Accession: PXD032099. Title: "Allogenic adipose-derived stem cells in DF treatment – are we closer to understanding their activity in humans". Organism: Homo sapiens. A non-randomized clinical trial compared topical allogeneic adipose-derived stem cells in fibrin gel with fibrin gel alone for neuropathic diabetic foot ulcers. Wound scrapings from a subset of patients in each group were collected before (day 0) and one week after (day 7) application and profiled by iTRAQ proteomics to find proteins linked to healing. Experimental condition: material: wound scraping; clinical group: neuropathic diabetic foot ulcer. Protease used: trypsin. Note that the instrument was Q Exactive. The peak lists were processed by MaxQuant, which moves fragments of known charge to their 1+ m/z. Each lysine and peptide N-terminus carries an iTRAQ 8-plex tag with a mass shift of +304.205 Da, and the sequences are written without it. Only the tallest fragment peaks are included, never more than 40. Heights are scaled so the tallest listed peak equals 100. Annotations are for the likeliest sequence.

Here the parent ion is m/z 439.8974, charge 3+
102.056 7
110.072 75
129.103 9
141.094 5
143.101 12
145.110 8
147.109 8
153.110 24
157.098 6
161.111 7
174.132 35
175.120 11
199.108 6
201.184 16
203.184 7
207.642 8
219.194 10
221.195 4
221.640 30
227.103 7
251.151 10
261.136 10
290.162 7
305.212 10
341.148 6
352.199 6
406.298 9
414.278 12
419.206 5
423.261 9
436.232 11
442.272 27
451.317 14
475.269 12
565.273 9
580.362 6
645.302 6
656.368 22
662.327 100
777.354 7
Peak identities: 175.120: y1, 436.232: y3, 565.273: y4, 662.327: y5, 777.354: y6, 442.272: b1, 221.640: b1^2, 656.368: b3, 419.206: y3-17, 645.302: y5-17, 414.278: a1, 199.108: PE-28 internal, 227.103: PE internal, 341.148: PEN internal, 102.056: imm. E, 110.072: imm. H, 305.212: tag ion
Proposed sequence: HVDPENFR
Certainty: 99%
Mods: only the fixed ones
Calculated monoisotopic mass: 1316.6780 Da
Matched intensity: 59%
Bond coverage: 6 of 7
Precursor neutral mass: 1316.670 Da
Cleavage: one end was not made by the enzyme
Residues whose order the peaks leave open: N6-F7